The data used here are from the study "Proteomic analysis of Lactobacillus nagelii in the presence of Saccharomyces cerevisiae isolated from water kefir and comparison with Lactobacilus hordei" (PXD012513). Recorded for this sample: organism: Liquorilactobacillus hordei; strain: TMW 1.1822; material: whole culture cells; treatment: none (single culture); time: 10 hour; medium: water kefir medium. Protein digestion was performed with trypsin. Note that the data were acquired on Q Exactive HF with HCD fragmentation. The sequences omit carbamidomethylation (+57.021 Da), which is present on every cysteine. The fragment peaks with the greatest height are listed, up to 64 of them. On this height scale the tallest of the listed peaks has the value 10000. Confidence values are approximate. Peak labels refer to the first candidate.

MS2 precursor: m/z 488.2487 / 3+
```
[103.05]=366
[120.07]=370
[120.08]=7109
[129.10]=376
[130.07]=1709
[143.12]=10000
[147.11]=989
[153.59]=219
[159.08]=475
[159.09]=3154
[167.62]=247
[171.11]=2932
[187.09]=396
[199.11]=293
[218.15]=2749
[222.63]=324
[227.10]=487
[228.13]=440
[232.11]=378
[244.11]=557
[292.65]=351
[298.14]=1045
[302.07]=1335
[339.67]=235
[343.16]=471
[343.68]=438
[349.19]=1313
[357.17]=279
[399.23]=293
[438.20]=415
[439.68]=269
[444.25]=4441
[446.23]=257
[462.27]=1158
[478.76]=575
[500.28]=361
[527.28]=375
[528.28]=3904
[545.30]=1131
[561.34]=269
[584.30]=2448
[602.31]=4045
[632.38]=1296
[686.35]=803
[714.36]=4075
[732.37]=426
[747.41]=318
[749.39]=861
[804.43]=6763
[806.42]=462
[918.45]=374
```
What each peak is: 147.11 is y1 +K, 218.15 is y2 +A, 444.25 is y4 +PE, 222.63 is y4^2, 545.30 is y5 +T, 602.31 is y6 +G, 749.39 is y7 +F, 399.23 is b3 +ERI, 528.28 is b4 +E, 714.36 is b5 +W, 918.45 is b7 +FG, 129.10 is y1-H2O, 527.28 is y5-H2O, 584.30 is y6-H2O, 292.65 is y6-H2O^2, 500.28 is a4, 159.08 is int GT, 199.11 is int TP, 227.10 is int PE, 298.14 is int PEA, 120.08 is Imm-F, 159.09 is Imm-W
Best match: ERIEWFGTPEAK [99%]
Monoisotopic mass: 1461.7252 Da
Cleavages seen: 8 of 11
Precursor neutral mass: 1461.724 Da
Residues the ladder does not order: E1-I3, P9-E10
Probable second peptide in the scan: GLGDAVLMAK, 2+, precursor 487.77. Ions: 171.11 is b2, 228.13 is b3, 343.16 is b4, 349.19 is y3, 462.27 is y4, 561.34 is y5, 632.38 is y6, 747.41 is y7, 804.43 is y8